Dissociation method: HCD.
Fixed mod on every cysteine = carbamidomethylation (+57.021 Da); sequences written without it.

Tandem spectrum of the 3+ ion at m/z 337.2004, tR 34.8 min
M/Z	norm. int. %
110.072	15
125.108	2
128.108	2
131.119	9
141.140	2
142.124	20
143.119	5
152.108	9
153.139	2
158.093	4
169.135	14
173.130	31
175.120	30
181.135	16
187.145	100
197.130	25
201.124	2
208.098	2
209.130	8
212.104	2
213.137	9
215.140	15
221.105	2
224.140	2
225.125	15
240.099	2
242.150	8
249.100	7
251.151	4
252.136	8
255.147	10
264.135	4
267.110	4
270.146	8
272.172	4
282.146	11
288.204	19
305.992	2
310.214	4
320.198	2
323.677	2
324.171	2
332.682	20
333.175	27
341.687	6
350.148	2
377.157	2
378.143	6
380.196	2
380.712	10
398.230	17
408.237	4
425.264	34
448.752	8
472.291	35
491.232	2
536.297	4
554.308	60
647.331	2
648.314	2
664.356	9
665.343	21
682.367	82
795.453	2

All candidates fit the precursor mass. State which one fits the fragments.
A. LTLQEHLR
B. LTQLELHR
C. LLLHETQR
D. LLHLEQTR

Answer: A
Tally of matched b and y ions: 11 for A, 8 for B, 2 for C and 3 for D.

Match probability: 0.99
Matched peaks: imm. H = 110.072 | y1-NH3 = 158.093 | y1 = 175.120 | a2 = 187.145 | b2-H2O = 197.130 | y3(2+) = 213.137 | b2 = 215.140 | internal LQ = 242.150 | internal EH-H2O = 249.100 | internal HL = 251.151 | internal EH = 267.110 | y2 = 288.204 | b3-H2O = 310.214 | y5-H2O(2+) = 332.682 | y5-NH3(2+) = 333.175 | y5(2+) = 341.687 | internal EHL = 380.196 | y6(2+) = 398.230 | y3-NH3 = 408.237 | y3 = 425.264 | y7(2+) = 448.752 | y4-H2O = 536.297 | y4 = 554.308 | y5-H2O = 664.356 | y5-NH3 = 665.343 | y5 = 682.367 | y6 = 795.453